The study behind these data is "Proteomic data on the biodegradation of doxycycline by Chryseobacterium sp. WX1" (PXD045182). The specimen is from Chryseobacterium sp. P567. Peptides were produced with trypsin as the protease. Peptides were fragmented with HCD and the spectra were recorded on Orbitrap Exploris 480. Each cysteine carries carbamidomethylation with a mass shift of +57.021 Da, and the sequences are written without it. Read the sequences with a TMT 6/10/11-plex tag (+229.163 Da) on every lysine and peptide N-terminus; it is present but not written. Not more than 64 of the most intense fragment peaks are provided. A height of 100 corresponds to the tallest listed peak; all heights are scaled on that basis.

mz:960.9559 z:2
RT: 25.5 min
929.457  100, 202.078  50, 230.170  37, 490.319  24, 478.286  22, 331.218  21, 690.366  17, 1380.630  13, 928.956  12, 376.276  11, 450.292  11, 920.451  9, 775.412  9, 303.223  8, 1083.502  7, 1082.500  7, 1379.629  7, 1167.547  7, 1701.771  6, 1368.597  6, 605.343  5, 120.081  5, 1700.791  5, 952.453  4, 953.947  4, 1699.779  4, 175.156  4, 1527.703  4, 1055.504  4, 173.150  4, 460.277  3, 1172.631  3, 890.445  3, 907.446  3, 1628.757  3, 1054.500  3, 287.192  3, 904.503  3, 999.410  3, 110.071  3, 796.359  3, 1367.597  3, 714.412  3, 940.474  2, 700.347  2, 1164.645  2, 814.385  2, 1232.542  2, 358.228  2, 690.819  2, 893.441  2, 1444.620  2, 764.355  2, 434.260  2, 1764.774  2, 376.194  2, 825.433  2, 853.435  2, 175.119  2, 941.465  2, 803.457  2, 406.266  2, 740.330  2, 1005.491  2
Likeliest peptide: TFPDYNDM[+15.9949]SDNK (near certain)
PTMs: oxidation on M8
Mass error: -0.2 ppm
Matched intensity: 45%
Bonds covered: 8 of 11
Order not shown by the fragments: P3-D4, N6-D7, M8-S9
Annotation:
- imm(F), 120.08
- tag ion, 230.17
- a1, 303.22
- b1, 331.22
- y1, 376.28
- a2, 450.29
- b2-H2O, 460.28
- b2, 478.29
- y2, 490.32
- y3, 605.34
- b4, 690.37
- y5-CH4SO, 775.41
- a5, 825.43
- b5, 853.44
- y6-CH4SO, 890.45
- precursor-CH4SO 2+, 928.96
- a7, 1054.50
- a7 M+1, 1055.50
- b7, 1082.50
- b7 M+1, 1083.50
- y8-CH4SO, 1167.55
- b10-CH4SO, 1367.60
- y10-CH4SO, 1379.63